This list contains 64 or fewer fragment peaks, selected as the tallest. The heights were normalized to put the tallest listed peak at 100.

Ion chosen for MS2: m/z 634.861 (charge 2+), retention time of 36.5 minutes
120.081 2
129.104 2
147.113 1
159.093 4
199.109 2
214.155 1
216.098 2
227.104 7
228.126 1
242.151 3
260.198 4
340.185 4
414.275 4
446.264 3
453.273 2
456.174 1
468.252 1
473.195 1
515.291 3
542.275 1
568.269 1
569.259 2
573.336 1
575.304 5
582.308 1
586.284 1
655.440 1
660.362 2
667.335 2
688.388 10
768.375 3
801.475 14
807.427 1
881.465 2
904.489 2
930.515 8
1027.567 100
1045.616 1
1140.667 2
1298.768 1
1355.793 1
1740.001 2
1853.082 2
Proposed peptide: AGIPEILEGEIK
Confidence: firm, 99%
Modified residues: none; Chemical formula: C57H97N13O19; Calculated monoisotopic mass: 1267.7024 Da; Share of listed intensity explained: 79%; Bonds covered: 9 of 11; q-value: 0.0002; Protein's organism: Cucumis melo
Identified fragments:
129.104	y1-H2O
147.113	y1
199.109	internal-PE-CO
214.155	a3
227.104	internal-PE
242.151	b3
260.198	y2
340.185	internal-IPE
446.264	y4
453.273	internal-IPEI
468.252	b5
575.304	y5
688.388	y6
801.475	y7
930.515	y8
1027.567	y9
1140.667	y10

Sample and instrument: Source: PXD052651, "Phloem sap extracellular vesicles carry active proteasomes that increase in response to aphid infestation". The origin of the sample is Cucumis melo var. momordica. Digestion protease: trypsin. Tandem mass spectra were obtained on TripleTOF 5600.